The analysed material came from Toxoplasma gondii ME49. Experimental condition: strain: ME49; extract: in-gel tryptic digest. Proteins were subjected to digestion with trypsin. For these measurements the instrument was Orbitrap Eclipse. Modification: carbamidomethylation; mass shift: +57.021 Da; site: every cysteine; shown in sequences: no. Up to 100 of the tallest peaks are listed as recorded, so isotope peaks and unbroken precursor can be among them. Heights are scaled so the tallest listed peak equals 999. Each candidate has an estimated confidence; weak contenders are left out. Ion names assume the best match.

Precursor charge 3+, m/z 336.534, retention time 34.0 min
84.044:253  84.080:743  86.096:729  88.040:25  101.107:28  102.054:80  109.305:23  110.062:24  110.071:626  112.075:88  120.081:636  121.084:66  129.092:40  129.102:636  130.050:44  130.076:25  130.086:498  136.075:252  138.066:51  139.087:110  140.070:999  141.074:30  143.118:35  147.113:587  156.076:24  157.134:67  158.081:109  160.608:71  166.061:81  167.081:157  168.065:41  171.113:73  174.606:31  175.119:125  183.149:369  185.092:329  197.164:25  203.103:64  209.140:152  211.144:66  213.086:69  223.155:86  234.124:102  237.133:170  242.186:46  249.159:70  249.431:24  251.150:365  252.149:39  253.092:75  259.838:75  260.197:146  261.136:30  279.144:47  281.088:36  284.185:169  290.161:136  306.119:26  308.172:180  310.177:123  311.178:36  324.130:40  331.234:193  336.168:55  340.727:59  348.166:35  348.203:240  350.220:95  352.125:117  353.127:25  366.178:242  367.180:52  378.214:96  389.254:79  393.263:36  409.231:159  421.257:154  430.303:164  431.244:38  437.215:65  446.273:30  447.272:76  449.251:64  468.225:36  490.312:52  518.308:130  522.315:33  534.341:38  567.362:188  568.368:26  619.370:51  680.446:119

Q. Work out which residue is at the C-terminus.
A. Lysine (K).

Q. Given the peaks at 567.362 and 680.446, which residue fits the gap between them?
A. Observed 113.084, residue mass 113.084, matched to leucine or isoleucine (L/I).

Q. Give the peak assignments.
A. 84.08 is K-NH3 immonium | 86.10 is L/I immonium | 129.10 is y(1)-H2O | 110.07 is H immonium | 147.11 is y(1) | 130.09 is y(1)-NH3 | 84.04 is E-H2O immonium | 348.20 is internal PLH | 331.23 is y(3) | 567.36 is y(5) | 308.17 is internal HVA | 284.19 is y(5)(2+) | 430.30 is y(4) | 421.26 is internal LHVA | 260.20 is y(2) | 518.31 is internal PLHVA | 680.45 is y(6) | 350.22 is internal LHV | 102.05 is a(1) | 389.25 is y(7)(2+) | 447.27 is internal PLHV | 259.84 is y(7)(3+) | 213.09 is b(2)-H2O | 449.25 is internal TPLH | 203.10 is a(2) | 340.73 is y(6)(2+) | 242.19 is y(2)-H2O | 431.24 is b(8)(2+) | 101.11 is K immonium | 568.37 is y(5) 13C

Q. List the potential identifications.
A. ETPLHVALK
Reliability: near certain
Close rivals: n/a